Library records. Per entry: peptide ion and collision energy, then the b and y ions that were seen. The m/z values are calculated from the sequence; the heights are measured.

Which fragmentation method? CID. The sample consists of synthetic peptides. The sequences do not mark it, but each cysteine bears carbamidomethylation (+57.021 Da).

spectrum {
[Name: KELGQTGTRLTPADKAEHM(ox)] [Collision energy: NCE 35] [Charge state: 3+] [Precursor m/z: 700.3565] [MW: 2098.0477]
#m/z  Abundance  Ion
216.581  1  y(3)^2+
252.100  3  y(4)^2+
258.145  34  b(2)
303.112  104  y(2)
316.147  17  y(5)^2+
329.182  13  b(6)^2+
371.229  52  b(3)
408.217  11  b(8)^2+
409.179  14  y(7)^2+
428.250  26  b(4)
432.155  23  y(3)
457.705  94  y(8)^2+
486.267  47  b(9)^2+
503.192  70  y(4)
508.229  16  y(9)^2+
542.809  66  b(10)^2+
556.309  27  b(5)
593.333  188  b(11)^2+
631.287  328  y(5)
642.822  31  y(11)^2+
657.357  99  b(6)
677.378  44  b(13)^2+
693.346  9  y(12)^2+
714.378  23  b(7)
721.856  102  y(13)^2+
734.891  530  b(14)^2+
746.314  39  y(6)
772.380  189  y(14)^2+
798.939  86  b(15)^2+
815.426  124  b(8)
817.351  41  y(7)
834.457  112  b(16)^2+
836.410  73  y(15)^2+
864.920  473  y(16)^2+
898.979  456  b(17)^2+
914.404  363  y(8)
921.462  1000  y(17)^2+
967.508  573  b(18)^2+
971.527  13  b(9)
985.984  997  y(18)^2+
1015.451  35  y(9)
1084.611  9  b(10)
1128.535  24  y(10)
1185.659  46  b(11)
1282.711  1  b(12)
1284.636  1  y(11)
1353.749  4  b(13)
1385.684  1  y(12)
1442.706  2  y(13)
1468.775  12  b(14)
1543.753  3  y(14)
1596.870  1  b(15)
1667.907  1  b(16)
1671.812  1  y(15)
}

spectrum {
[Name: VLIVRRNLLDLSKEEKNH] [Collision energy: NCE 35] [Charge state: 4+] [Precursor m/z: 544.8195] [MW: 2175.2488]
#m/z  Abundance  Ion
156.077  12  y(1)
199.611  3  y(3)^2+
213.160  13  b(2)
219.438  1  y(5)^3+
246.510  12  b(6)^3+
262.136  1  y(6)^3+
264.132  5  y(4)^2+
270.120  19  y(2)
284.524  1  b(7)^3+
291.147  1  y(7)^3+
291.210  1  b(5)^2+
326.244  7  b(3)
328.654  12  y(5)^2+
328.842  12  y(8)^3+
359.913  1  b(9)^3+
367.184  4  y(9)^3+
369.261  29  b(6)^2+
392.701  27  y(6)^2+
398.215  29  y(3)
398.256  29  b(10)^3+
425.312  6  b(4)
426.282  24  b(7)^2+
436.217  16  y(7)^2+
442.574  11  y(11)^3+
464.961  12  b(12)^3+
480.588  4  y(12)^3+
482.824  22  b(8)^2+
492.759  233  y(8)^2+
527.257  71  y(4)
539.366  10  b(9)^2+
581.413  7  b(5)
584.655  13  y(14)^3+
593.688  24  b(15)^3+
596.880  1000  b(10)^2+
606.815  22  y(10)^2+
617.678  8  y(15)^3+
636.386  216  b(16)^3+
653.422  150  b(11)^2+
655.373  20  y(16)^3+
656.300  95  y(5)
674.400  143  b(17)^3+
693.067  6  y(17)^3+
696.938  402  b(12)^2+
720.378  7  y(12)^2+
737.514  1  b(6)
760.985  303  b(13)^2+
784.395  12  y(6)
798.429  1  y(13)^2+
825.507  22  b(14)^2+
851.557  3  b(7)
871.427  6  y(7)
890.028  29  b(15)^2+
954.075  2  b(16)^2+
964.641  3  b(8)
982.555  1  y(16)^2+
984.511  1  y(8)
1077.725  1  b(9)
1099.538  1  y(9)
1192.752  1  b(10)
}

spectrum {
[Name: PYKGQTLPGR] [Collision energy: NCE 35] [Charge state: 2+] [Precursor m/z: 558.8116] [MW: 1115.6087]
#m/z  Abundance  Ion
175.119  113  y(1)
232.140  22  y(2)
261.123  181  b(2)
272.166  20  y(5)^2+
329.193  348  y(3)
336.195  2  y(6)^2+
338.177  1  b(6)^2+
364.706  3  y(7)^2+
389.218  161  b(3)
428.754  1000  y(8)^2+
442.277  111  y(4)
443.245  49  b(8)^2+
446.240  85  b(4)
471.756  57  b(9)^2+
510.285  323  y(9)^2+
543.325  259  y(5)
574.298  62  b(5)
671.383  134  y(6)
675.346  40  b(6)
728.405  987  y(7)
788.430  319  b(7)
856.500  294  y(8)
885.483  20  b(8)
942.504  96  b(9)
1019.563  28  y(9)
}

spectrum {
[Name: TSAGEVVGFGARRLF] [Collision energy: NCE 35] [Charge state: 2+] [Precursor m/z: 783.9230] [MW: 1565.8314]
#m/z  Abundance  Ion
260.124  4  b(3)
279.170  18  y(2)
317.146  15  b(4)
433.753  26  y(7)^2+
435.271  126  y(3)
446.188  69  b(5)
462.264  64  y(8)^2+
511.798  93  y(9)^2+
545.257  108  b(6)
561.333  836  y(10)^2+
591.373  46  y(4)
625.854  34  y(11)^2+
644.841  1000  b(13)^2+
654.365  540  y(12)^2+
662.410  30  y(5)
689.883  348  y(13)^2+
701.346  418  b(8)
701.383  418  b(14)^2+
719.431  89  y(6)
733.399  166  y(14)^2+
848.415  32  b(9)
866.500  42  y(7)
905.436  22  b(10)
923.521  168  y(8)
976.473  8  b(11)
1022.589  101  y(9)
1121.658  29  y(10)
1132.575  112  b(12)
1250.700  9  y(11)
1288.676  5  b(13)
1307.722  16  y(12)
1378.759  4  y(13)
1401.760  2  b(14)
1465.791  1  y(14)
}

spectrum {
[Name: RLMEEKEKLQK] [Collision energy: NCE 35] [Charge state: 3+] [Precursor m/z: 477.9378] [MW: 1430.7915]
#m/z  Abundance  Ion
147.113  57  y(1)
265.641  2  b(4)^2+
270.192  34  b(2)
275.171  25  y(2)
323.200  29  y(5)^2+
387.248  257  y(6)^2+
388.255  118  y(3)
394.210  8  b(6)^2+
401.233  136  b(3)
451.769  580  y(7)^2+
458.731  189  b(7)^2+
516.290  134  y(8)^2+
516.350  134  y(4)
522.779  138  b(8)^2+
530.276  1000  b(4)
579.321  166  b(9)^2+
581.810  22  y(9)^2+
638.352  25  y(10)^2+
643.350  1000  b(10)^2+
645.393  278  y(5)
659.318  421  b(5)
773.488  34  y(6)
787.413  85  b(6)
902.531  9  y(7)
916.456  35  b(7)
1031.573  1  y(8)
1044.551  20  b(8)
1157.635  7  b(9)
1162.614  1  y(9)
}

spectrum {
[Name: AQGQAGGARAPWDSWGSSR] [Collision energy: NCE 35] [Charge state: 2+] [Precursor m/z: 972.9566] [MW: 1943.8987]
#m/z  Abundance  Ion
349.183  4  y(3)
385.183  4  b(4)
399.204  7  b(9)^2+
406.204  20  y(4)
456.220  7  b(5)
483.249  7  b(11)^2+
513.242  5  b(6)
539.241  5  y(9)^2+
570.263  2  b(7)
574.760  4  y(10)^2+
576.289  3  b(12)^2+
592.284  17  y(5)
641.300  6  b(8)
652.810  9  y(11)^2+
677.318  3  b(14)^2+
679.316  906  y(6)
716.839  8  y(13)^2+
745.350  29  y(14)^2+
770.358  8  b(15)^2+
780.869  24  y(15)^2+
794.343  29  y(7)
797.401  70  b(9)
798.869  23  b(16)^2+
842.385  6  b(17)^2+
844.898  9  y(16)^2+
868.438  47  b(10)
873.409  43  y(17)^2+
937.438  29  y(18)^2+
965.491  24  b(11)
980.422  4  y(8)
1077.475  125  y(9)
1148.512  99  y(10)
1151.570  26  b(12)
1266.597  1000  b(13)
1304.613  2  y(11)
1353.629  17  b(14)
1375.650  2  y(12)
1432.672  1  y(13)
1489.693  2  y(14)
1539.709  19  b(15)
1560.730  2  y(15)
1596.730  11  b(16)
1683.762  7  b(17)
1745.810  1  y(17)
1770.794  15  b(18)
}

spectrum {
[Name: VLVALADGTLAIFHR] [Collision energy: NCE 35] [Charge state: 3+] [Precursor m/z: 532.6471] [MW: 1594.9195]
#m/z  Abundance  Ion
175.119  3  y(1)
213.160  94  b(2)
230.127  1  y(3)^2+
312.178  28  y(2)
312.228  28  b(3)
322.187  1  y(5)^2+
383.265  23  b(4)
429.253  4  y(7)^2+
457.764  4  y(8)^2+
459.246  8  y(3)
496.349  28  b(5)
515.277  42  y(9)^2+
550.796  77  y(10)^2+
567.386  5  b(6)
572.330  2  y(4)
607.338  118  y(11)^2+
642.857  239  y(12)^2+
692.391  1000  y(13)^2+
739.435  2  b(8)
748.933  46  y(14)^2+
756.452  1  y(6)
840.483  1  b(9)
857.499  1  y(7)
914.521  1  y(8)
953.567  1  b(10)
1024.604  1  b(11)
1029.548  1  y(9)
1137.688  1  b(12)
}

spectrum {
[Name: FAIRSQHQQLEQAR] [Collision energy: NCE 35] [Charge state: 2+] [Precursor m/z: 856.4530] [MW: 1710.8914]
#m/z  Abundance  Ion
246.156  14  y(2)
332.197  81  b(3)
374.215  700  y(3)
420.727  16  b(7)^2+
484.757  65  b(8)^2+
488.298  286  b(4)
503.257  178  y(4)
505.262  75  y(8)^2+
548.786  299  b(9)^2+
569.292  19  y(9)^2+
575.330  155  b(5)
605.328  146  b(10)^2+
616.341  229  y(5)
669.849  271  b(11)^2+
690.858  133  y(11)^2+
703.389  351  b(6)
733.879  506  b(12)^2+
744.400  367  y(6)
747.400  316  y(12)^2+
769.397  290  b(13)^2+
782.919  45  y(13)^2+
840.448  536  b(7)
872.458  354  y(7)
968.506  441  b(8)
1009.517  730  y(8)
1096.565  264  b(9)
1137.576  253  y(9)
1209.649  283  b(10)
1224.608  1000  y(10)
1338.691  771  b(11)
1380.709  6  y(11)
1466.750  84  b(12)
1493.793  10  y(12)
1537.787  439  b(13)
}

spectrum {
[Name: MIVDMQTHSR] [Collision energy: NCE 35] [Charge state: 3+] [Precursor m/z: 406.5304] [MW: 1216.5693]
#m/z  Abundance  Ion
131.579  1  y(2)^2+
175.119  1  y(1)
200.109  2  y(3)^2+
245.132  100  b(2)
250.632  2  y(4)^2+
262.151  3  y(2)
314.662  1  y(5)^2+
344.200  8  b(3)
380.182  42  y(6)^2+
399.210  4  y(3)
437.695  68  y(7)^2+
459.227  6  b(4)
478.720  34  b(8)^2+
487.230  1000  y(8)^2+
500.258  7  y(4)
543.772  229  y(9)^2+
590.268  1  b(5)
628.316  2  y(5)
718.326  1  b(6)
759.357  1  y(6)
874.384  1  y(7)
973.452  1  y(8)
}

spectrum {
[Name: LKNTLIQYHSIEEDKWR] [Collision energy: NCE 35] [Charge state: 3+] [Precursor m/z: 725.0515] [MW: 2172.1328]
#m/z  Abundance  Ion
229.142  1  b(4)^2+
242.186  34  b(2)
245.150  1  y(3)^2+
342.226  3  b(6)^2+
356.229  16  b(3)
361.198  13  y(2)
367.185  1  y(5)^2+
406.255  1  b(7)^2+
431.706  4  y(6)^2+
457.277  13  b(4)
488.248  5  y(7)^2+
489.293  69  y(3)
531.764  19  y(8)^2+
556.317  14  b(9)^2+
570.361  38  b(5)
599.833  11  b(10)^2+
600.294  36  y(9)^2+
604.320  34  y(4)
656.375  14  b(11)^2+
681.826  68  y(10)^2+
683.445  33  b(6)
733.363  19  y(5)
745.855  46  y(11)^2+
785.417  12  b(13)^2+
802.397  239  y(12)^2+
811.504  9  b(7)
842.931  33  b(14)^2+
858.939  115  y(13)^2+
862.405  45  y(6)
909.463  198  y(14)^2+
966.484  1000  y(15)^2+
974.567  8  b(8)
975.489  31  y(7)
1000.018  13  b(16)^2+
1030.532  13  y(16)^2+
1062.521  51  y(8)
1111.626  7  b(9)
1198.658  1  b(10)
1199.580  22  y(9)
1311.742  2  b(11)
1362.644  9  y(10)
1440.785  2  b(12)
1490.702  5  y(11)
1603.786  1  y(12)
1684.854  1  b(14)
}

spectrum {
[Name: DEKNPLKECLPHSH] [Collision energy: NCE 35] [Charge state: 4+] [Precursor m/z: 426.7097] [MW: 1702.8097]
#m/z  Abundance  Ion
127.394  6  y(3)^3+
156.077  234  y(1)
187.090  111  b(3)^2+
197.440  7  y(5)^3+
239.114  166  y(4)^2+
243.109  143  y(2)
244.111  39  b(4)^2+
245.077  113  b(2)
275.820  6  b(7)^3+
292.637  59  b(5)^2+
295.656  26  y(5)^2+
318.835  25  b(8)^3+
336.496  110  y(8)^3+
349.179  31  b(6)^2+
372.178  57  b(9)^3+
373.172  55  b(3)
374.190  69  y(9)^3+
375.671  49  y(6)^2+
380.168  147  y(3)
406.541  573  y(10)^3+
413.227  183  b(7)^2+
440.193  45  y(7)^2+
442.224  22  b(11)^3+
444.556  80  y(11)^3+
477.220  592  y(4)
487.215  1000  b(4)
487.254  1000  y(12)^3+
487.910  167  b(12)^3+
504.240  815  y(8)^2+
516.921  138  b(13)^3+
530.268  86  y(13)^3+
557.763  293  b(9)^2+
560.782  23  y(9)^2+
584.267  109  b(5)
590.305  31  y(5)
609.308  152  y(10)^2+
614.306  41  b(10)^2+
666.330  107  y(11)^2+
697.352  101  b(6)
730.377  12  y(12)^2+
731.361  2  b(12)^2+
750.335  37  y(6)
825.446  7  b(7)
879.378  37  y(7)
1007.473  1  y(8)
}

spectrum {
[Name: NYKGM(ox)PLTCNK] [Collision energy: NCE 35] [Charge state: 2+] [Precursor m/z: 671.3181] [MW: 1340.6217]
#m/z  Abundance  Ion
261.156  66  y(2)
278.114  114  b(2)
305.636  4  b(5)^2+
318.163  3  y(5)^2+
354.163  13  b(6)^2+
366.689  5  y(6)^2+
406.208  46  b(3)
410.705  7  b(7)^2+
421.186  130  y(3)
440.207  9  y(7)^2+
461.229  7  b(8)^2+
463.230  70  b(4)
468.717  2  y(8)^2+
522.234  267  y(4)
532.765  925  y(9)^2+
541.244  19  b(9)^2+
598.265  48  b(10)^2+
610.265  478  b(5)
614.297  180  y(10)^2+
635.318  45  y(5)
707.318  17  b(6)
732.371  892  y(6)
820.402  119  b(7)
879.406  125  y(7)
921.450  89  b(8)
936.428  1000  y(8)
1064.523  214  y(9)
1081.480  61  b(9)
1195.523  65  b(10)
}

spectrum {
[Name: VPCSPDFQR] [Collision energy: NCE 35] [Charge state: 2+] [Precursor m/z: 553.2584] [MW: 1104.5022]
#m/z  Abundance  Ion
175.119  9  y(1)
197.128  28  b(2)
303.178  10  y(2)
331.666  15  y(5)^2+
357.159  86  b(3)
375.182  5  y(6)^2+
444.191  65  b(4)
450.246  136  y(3)
455.198  154  y(7)^2+
503.724  1000  y(8)^2+
541.244  4  b(5)
565.273  12  y(4)
656.271  91  b(6)
662.326  286  y(5)
749.358  217  y(6)
803.339  4  b(7)
909.388  253  y(7)
931.398  10  b(8)
1006.441  18  y(8)
}